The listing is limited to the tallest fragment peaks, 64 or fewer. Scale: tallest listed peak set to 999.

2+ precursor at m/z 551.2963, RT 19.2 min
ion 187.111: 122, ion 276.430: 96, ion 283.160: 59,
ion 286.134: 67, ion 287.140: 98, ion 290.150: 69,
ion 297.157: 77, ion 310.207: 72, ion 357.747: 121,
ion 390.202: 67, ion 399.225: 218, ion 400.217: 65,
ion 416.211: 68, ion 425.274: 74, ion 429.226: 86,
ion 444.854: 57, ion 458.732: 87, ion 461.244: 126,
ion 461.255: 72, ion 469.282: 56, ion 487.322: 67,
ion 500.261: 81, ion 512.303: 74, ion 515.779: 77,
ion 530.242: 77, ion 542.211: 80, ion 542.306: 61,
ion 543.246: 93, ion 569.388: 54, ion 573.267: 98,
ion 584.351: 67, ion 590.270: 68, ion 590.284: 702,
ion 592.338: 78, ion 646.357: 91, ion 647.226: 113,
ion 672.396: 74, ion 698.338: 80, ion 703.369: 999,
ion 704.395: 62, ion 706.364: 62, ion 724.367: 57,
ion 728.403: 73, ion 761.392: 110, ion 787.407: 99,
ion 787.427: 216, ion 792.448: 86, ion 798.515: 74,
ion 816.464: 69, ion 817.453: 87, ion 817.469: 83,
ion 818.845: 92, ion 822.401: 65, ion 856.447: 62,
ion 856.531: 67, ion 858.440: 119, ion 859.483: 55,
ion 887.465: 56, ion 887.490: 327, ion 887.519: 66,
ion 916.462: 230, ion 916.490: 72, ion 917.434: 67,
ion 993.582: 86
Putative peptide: DVALLEATGGR (confident, 99%)
PTMs: none
Formula: C46H80N14O17
Precursor mass error: -4.1 ppm
Matched intensity: 42%
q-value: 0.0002
Species: Caulobacter vibrioides
Neutral mass: 1100.578 Da
Order not fixed by the main ion series: D1-V2, T8-R11
What each peak is: 187.111 a2 | 286.134 b3 | 287.140 y6-NH3^2 | 390.202 y4 | 399.225 b4 | 400.217 y8-NH3^2 | 461.244 y5 | 512.303 b5 | 573.267 y6-NH3 | 590.284 y6 | 703.369 y7 | 816.464 y8 | 887.490 y9

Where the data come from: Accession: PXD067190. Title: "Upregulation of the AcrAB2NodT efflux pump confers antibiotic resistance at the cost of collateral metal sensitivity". Organism(s): Caulobacter vibrioides. Experimental condition: material: whole cells (total protein fraction). The protease used was trypsin. Instrument for these spectra: timsTOF Pro.